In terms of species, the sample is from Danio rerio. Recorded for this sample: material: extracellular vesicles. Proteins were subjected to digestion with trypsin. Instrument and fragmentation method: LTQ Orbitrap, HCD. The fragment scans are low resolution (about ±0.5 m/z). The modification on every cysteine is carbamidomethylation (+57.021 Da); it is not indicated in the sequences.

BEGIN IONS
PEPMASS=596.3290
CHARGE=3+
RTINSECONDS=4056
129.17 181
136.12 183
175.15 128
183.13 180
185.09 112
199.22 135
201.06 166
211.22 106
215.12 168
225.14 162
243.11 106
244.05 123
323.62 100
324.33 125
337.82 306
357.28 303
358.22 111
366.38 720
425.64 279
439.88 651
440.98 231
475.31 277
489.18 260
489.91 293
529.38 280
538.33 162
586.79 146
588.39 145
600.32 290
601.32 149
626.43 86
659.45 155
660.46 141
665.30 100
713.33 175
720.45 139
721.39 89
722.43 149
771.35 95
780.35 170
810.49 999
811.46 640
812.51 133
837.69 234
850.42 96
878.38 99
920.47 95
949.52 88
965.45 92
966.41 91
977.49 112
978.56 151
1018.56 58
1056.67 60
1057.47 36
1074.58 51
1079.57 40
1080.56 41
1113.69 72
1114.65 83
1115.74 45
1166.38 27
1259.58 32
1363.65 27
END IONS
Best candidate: HSAQLHGFVPIAPVGTR (prob. 99%)
Molecular formula: C81H127N25O21; Calculated mass: 1785.9638 Da; Intensity explained: 46%; Stretches of unproven order: H1-S2, A3-Q4, L5-H6, A12-T16
Peak annotations:
175.15: y(1)
600.32: y(6)
357.28: y(7)++
810.49: y(8)
1056.67: y(10)
1113.69: y(11)
1363.65: y(13)
225.14: b(2)
337.82: b(6)++
366.38: b(7)++
878.38: b(8)
439.88: b(8)++
977.49: b(9)
489.18: b(9)++
1074.58: b(10)
713.33: b(7)-H2O or y(7)
601.32: y(6) isotope
811.46: y(8) isotope
1057.47: y(10) isotope